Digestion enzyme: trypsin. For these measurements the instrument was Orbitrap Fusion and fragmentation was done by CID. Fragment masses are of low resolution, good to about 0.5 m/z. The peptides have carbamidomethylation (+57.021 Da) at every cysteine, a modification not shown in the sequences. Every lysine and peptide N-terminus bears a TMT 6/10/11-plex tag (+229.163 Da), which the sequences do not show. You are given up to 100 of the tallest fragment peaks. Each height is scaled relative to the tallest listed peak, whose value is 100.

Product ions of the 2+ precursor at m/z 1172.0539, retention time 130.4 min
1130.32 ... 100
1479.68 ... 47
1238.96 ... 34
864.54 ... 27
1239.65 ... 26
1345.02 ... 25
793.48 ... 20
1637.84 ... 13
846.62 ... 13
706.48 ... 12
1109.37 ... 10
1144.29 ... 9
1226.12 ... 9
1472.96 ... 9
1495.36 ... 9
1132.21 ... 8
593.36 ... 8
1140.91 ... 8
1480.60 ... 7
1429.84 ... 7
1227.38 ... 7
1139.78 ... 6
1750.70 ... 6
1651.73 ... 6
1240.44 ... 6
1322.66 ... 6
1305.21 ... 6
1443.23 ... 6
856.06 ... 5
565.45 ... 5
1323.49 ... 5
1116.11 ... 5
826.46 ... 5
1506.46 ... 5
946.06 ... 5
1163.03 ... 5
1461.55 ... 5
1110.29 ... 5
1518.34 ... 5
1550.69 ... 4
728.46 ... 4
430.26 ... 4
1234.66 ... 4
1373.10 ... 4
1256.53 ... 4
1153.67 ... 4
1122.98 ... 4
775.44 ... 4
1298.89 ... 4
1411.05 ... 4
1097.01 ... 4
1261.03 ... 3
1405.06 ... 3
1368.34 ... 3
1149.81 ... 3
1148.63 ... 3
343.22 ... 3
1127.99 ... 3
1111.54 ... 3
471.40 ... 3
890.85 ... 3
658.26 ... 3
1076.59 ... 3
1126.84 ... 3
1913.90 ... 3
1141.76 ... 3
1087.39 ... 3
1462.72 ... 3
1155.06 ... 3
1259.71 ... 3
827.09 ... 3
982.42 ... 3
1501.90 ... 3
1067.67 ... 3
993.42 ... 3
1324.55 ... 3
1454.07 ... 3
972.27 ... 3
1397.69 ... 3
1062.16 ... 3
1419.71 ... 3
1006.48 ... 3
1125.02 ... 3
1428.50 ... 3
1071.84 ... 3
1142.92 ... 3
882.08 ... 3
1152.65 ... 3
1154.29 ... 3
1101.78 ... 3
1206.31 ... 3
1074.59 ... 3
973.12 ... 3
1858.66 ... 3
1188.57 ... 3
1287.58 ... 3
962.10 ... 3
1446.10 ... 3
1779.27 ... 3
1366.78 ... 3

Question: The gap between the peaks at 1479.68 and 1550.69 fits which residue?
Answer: Delta = 71.01; match: alanine (A) (residue mass 71.04).

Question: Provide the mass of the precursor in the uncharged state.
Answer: 2342.093 Da, where the mass equals 2 times (m/z − 1.00728).

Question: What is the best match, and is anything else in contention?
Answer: LSYLSAPGSEYSMYSTDSR
ID confidence: confident, 99%

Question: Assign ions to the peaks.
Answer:
728.46 y6
1109.37 y9
1479.68 y13
1550.69 y14
1637.84 y15
1750.70 y16
1913.90 y17
343.22 b1
430.26 b2
593.36 b3
706.48 b4
793.48 b5
864.54 b6
1234.66 b10
1397.69 b11
1461.55 y13-H2O
775.44 b5-H2O
846.62 b6-H2O
1110.29 y9 isotope
1480.60 y13 isotope

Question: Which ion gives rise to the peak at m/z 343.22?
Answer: m/z 343.22: b1, the first residue (L), charge 1+.

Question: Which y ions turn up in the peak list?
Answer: y6, y9, y13, y14, y15, y16 and y17.

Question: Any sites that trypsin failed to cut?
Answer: No missed cleavages.